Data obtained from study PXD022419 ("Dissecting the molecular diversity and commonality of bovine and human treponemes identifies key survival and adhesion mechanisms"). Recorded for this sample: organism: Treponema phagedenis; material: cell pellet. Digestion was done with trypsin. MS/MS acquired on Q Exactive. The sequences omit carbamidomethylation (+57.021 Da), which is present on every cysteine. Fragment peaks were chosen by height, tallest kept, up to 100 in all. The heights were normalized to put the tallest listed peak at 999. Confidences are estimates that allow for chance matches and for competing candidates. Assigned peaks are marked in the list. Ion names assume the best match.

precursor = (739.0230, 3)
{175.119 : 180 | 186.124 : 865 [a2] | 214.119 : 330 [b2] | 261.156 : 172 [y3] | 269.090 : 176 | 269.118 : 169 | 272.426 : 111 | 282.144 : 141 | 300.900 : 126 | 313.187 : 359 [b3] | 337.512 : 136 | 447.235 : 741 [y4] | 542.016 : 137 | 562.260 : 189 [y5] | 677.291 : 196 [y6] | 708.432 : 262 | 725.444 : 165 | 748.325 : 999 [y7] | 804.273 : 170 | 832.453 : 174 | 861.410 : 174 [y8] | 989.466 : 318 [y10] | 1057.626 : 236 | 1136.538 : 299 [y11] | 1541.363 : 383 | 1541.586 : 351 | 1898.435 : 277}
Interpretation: NVVLMSSNYAFGALADDWGGK (confidence 0.99)
Calculated monoisotopic mass: 2214.0416 Da
Intensity explained: 59%
Source protein: Flavodoxin (FUT82_06030, A0A0B7GVF8)
Residues: 46-66
Observed mass: 2214.047 Da
Order taken from the database: N1-V2, L4-A10, G12-A13, G19-K21